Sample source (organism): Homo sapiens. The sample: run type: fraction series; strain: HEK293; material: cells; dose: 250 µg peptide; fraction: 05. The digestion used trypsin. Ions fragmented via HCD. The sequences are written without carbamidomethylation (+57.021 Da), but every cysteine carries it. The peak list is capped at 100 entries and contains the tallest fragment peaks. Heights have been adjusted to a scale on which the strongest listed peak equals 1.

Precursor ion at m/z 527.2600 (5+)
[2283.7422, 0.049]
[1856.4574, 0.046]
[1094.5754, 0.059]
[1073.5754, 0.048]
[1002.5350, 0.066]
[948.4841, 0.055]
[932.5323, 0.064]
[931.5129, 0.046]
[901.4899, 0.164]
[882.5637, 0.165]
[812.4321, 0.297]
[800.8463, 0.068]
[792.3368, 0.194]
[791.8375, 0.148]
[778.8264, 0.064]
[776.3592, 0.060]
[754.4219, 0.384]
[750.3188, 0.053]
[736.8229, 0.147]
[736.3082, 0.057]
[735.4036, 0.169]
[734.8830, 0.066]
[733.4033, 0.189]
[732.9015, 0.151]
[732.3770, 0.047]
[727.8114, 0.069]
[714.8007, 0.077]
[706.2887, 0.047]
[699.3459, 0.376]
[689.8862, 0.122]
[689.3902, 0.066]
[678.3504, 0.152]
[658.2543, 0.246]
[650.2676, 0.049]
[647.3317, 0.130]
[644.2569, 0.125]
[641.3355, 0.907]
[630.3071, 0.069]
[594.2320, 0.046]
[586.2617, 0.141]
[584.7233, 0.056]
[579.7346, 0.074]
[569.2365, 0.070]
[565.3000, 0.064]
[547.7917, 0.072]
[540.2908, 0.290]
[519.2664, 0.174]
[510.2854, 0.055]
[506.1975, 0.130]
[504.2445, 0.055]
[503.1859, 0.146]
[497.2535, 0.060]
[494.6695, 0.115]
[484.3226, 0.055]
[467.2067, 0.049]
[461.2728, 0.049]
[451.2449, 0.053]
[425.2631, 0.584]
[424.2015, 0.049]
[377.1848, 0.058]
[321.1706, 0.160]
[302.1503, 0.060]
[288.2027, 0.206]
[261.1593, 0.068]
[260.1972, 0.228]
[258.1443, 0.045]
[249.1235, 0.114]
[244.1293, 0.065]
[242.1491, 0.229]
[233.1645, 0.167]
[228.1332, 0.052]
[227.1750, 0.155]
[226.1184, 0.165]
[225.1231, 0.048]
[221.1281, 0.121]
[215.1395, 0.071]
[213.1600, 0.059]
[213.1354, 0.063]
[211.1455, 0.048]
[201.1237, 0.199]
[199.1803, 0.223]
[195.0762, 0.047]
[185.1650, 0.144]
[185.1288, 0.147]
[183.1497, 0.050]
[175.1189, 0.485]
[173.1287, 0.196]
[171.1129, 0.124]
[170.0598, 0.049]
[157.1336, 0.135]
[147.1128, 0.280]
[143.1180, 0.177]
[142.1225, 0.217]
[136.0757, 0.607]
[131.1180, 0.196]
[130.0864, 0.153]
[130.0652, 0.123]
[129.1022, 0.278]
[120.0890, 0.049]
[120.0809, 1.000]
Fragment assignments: 175.12 (y1); 288.20 (y2); 425.26 (y3); 213.14 (y3(2+)); 540.29 (y4); 641.34 (y5); 321.17 (y5(2+)); 754.42 (y6); 901.49 (y7); 451.24 (y7(2+)); 1002.54 (y8); 1073.58 (y9); 650.27 (b10(2+)); 714.80 (b11-H2O(2+)); 129.10 (a1); 503.19 (int. YDHS); 120.08 (F immonium); 136.08 (Y immonium)
Plausible peptides:
- [Carbamyl]-LQEGYDHSYYFIATFITDHIR [probable, 90%]
Modifications: carbamylation on the N-terminus
Formula: C122H170N30O36
Calculated mass: 2631.2394 Da
Intensity explained: 38%
Bonds covered: 10 of 20
From protein: S-formylglutathione hydrolase (ESD, P10768)
Protein positions: 254-274
Observed mass: 2631.264 Da